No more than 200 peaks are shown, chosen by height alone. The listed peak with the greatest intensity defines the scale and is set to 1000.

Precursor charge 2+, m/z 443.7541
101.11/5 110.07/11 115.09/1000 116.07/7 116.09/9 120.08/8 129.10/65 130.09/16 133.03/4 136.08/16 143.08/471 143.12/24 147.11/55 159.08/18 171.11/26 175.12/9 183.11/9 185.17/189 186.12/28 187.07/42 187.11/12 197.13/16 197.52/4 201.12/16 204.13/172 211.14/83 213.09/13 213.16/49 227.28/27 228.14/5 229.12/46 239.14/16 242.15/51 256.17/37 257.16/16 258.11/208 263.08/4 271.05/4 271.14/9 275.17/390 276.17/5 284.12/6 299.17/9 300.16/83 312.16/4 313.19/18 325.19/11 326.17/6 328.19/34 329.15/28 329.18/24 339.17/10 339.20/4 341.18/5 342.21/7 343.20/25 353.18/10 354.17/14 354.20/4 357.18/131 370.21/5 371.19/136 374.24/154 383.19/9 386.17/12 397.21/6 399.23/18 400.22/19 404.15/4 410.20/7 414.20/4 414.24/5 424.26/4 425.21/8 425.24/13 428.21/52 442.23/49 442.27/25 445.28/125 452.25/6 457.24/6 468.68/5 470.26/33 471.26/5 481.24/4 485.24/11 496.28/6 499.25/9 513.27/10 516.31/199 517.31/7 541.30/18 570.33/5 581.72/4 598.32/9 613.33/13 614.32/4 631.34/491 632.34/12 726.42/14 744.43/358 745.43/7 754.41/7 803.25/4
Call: [Carbamyl]-VLDAAVAGK
Confidence: 85%
Modified residues: carbamylation on the N-terminus; Elemental formula: C38H67N11O13; Calculated mass: 885.4920 Da; Mass error: +1.9 ppm; Observed mass: 885.494 Da
Interpreted peaks: 147.11 = y1 | 204.13 = y2 | 275.17 = y3 | 374.24 = y4 | 516.31 = y6 | 631.34 = y7 | 744.43 = y8 | 143.08 = b1 | 256.17 = b2 | 371.19 = b3 | 513.27 = b5 | 129.10 = y1-H2O | 130.09 = y1-NH3 | 186.12 = y2-H2O | 187.11 = y2-NH3 | 257.16 = y3-H2O | 613.33 = y7-H2O | 614.32 = y7-NH3 | 726.42 = y8-H2O | 353.18 = b3-H2O | 115.09 = a1 | 343.20 = a3 | 143.12 = int(AV-CO) | 159.08 = int(DA-CO) | 171.11 = int(AV) | 187.07 = int(DA) | 201.12 = int(LD-CO) | 228.14 = int(VAG) | 229.12 = int(LD) | 242.15 = int(AAV) | 258.11 = int(DAA) | 299.17 = int(AVAG) | 300.16 = int(LDA) | 313.19 = int(AAVA) | 357.18 = int(DAAV) | 101.11 = immonium K | 116.09 = a1 isotope | 276.17 = y3 isotope | 517.31 = y6 isotope | 632.34 = y7 isotope | 745.43 = y8 isotope

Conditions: Cleaved with trypsin. Peptides were fragmented with HCD.